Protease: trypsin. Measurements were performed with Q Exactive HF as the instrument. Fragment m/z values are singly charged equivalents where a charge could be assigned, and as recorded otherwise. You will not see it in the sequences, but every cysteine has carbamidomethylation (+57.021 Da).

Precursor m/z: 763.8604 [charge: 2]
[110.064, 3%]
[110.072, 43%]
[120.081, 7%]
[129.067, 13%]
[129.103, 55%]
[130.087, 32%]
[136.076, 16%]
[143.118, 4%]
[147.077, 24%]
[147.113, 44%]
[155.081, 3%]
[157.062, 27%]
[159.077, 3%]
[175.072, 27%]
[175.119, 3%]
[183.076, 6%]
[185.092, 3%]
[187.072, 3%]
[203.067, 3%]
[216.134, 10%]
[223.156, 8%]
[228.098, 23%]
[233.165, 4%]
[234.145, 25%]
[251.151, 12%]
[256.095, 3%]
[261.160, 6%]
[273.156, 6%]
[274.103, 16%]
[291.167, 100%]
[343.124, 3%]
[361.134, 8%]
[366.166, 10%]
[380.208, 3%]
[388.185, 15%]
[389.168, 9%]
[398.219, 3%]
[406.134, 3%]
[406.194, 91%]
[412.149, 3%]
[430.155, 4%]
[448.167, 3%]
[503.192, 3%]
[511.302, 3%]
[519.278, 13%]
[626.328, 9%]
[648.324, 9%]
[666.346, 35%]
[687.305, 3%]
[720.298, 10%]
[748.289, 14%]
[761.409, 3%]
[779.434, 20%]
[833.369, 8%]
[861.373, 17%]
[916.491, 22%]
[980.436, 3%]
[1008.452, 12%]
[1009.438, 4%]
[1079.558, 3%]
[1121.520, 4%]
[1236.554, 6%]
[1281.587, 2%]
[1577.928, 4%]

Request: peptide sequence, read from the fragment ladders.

The precursor ion (m/z 763.8604, charge 2+) has a neutral mass of 1525.706 Da.

The y series goes from the C-terminus, and its starting value is water plus a proton (19.018):
y1 147.113: +128.095 = K
y2 234.145: +87.032 = S
y3 291.167: +57.022 = G
y4 406.194: +115.027 = a gap consistent with D
y5 519.278: +113.084 = L/I
y6 666.346: +147.068 = F
y7 779.434: +113.088 = L/I
y8 916.491: +137.057 = H
y9 1079.558: +163.067 = Y
Step from the last y ion to MH+: 447.16 = an open gap

From the N-terminus, the b series, with one proton (1.007) as its origin:
b2 175.072: +174.065 = a gap consistent with S + S
b? 361.134: +186.062 = perhaps W, or A + D, or E + G (order unknown)
b? 448.167: +87.033 = S
b? 748.289: +300.122 = perhaps H + Y, or N + W (order unknown)
b? 861.373: +113.084 = L/I
b? 1008.452: +147.079 = F
b? 1121.520: +113.068 = L/I
b? 1236.554: +115.034 = a gap consistent with D
From the final b ion to the full peptide (MH+, water subtracted): 272.15 = an open gap

Reading, N- to C-terminus: <gap 174.065><gap 186.062>SYHLFL<gap 115.034>GSK (unresolved stretches are given as masses). Leu and Ile weigh the same, so both are written L.

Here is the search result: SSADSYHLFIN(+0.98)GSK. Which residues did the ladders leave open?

174.065: SS, 174.064 by calculation
186.062: AD, 186.064 by calculation
115.034: N(+0.98), 115.027 by calculation
Its calculated mass is 1525.705 Da, and the precursor gives 1525.706.

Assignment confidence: confident, 99%
Annotated peaks: y3+ (291.17) | y4+ (406.19) | y1-H2O+ (129.10) | y1+ (147.11) | Imm-H (110.07) | y6+ (666.35) | y1-NH3+ (130.09) | b2+ (175.07) | b2-H2O+ (157.06) | y2+ (234.15) | a2+ (147.08) | b3-H2O+ (228.10) | y8+ (916.49) | y7+ (779.43) | b8+ (861.37) | internal-SAD (274.10) | Imm-Y (136.08) | y4-H2O+ (388.19) | b7+ (748.29) | y5+ (519.28) | internal-HL (251.15) | b9+ (1008.45) | a7+ (720.30) | y2-H2O+ (216.13) | y4-NH3+ (389.17) | b4+ (361.13) | internal-HL-CO (223.16) | Imm-F (120.08) | internal-LF (261.16) | y3-H2O+ (273.16) | b11+ (1236.55) | internal-LF-CO (233.17) | b10+ (1121.52) | b5-H2O+ (430.16) | internal-HLF (398.22) | internal-DS (203.07) | internal-HLFI (511.30) | internal-SA (159.08) | b4-H2O+ (343.12) | internal-AD (187.07) | y9+ (1079.56) | b5+ (448.17) | internal-SAD-H2O (256.10) | internal-DSYH (503.19)